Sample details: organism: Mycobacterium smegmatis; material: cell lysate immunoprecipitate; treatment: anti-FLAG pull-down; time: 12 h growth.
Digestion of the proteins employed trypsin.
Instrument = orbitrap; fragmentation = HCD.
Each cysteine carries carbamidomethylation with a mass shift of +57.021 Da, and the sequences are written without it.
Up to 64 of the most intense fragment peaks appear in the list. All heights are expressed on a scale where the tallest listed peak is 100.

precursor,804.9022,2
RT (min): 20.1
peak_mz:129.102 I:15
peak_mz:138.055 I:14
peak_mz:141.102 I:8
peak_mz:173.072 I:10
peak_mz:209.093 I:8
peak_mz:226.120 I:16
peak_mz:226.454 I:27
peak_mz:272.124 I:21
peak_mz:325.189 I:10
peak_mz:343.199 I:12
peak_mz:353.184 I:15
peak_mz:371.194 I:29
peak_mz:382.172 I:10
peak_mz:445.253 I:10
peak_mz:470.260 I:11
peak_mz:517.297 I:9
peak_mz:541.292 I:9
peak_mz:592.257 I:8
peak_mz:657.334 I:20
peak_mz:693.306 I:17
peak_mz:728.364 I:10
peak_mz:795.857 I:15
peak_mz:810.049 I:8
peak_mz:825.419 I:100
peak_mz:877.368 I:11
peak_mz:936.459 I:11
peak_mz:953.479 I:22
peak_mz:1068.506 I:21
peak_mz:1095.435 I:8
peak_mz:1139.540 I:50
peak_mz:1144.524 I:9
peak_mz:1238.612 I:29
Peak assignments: y5 = 445.253, y7 +PD = 657.334, y8 +A = 728.364, y9 +P = 825.419, y10 +Q = 953.479, y11 +D = 1068.506, y12 +A = 1139.540, y13 +V = 1238.612, b3 +EAA = 272.124, b4 +V = 371.194, b5 +V = 470.260, b6 +A = 541.292, y10-NH3 = 936.459, b4-H2O = 353.184, a4 = 343.199, int. QP = 226.120
Interpretation: EAAVVADQPAPDAGAAR (99%)
PTMs: none | Calculated mass: 1607.7903 Da | Matched intensity: 68% | Bonds covered: 9 of 16 | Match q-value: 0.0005 | Precursor neutral mass: 1607.790 Da | Stretches of unproven order: E1-A3, P11-D12, A13-R17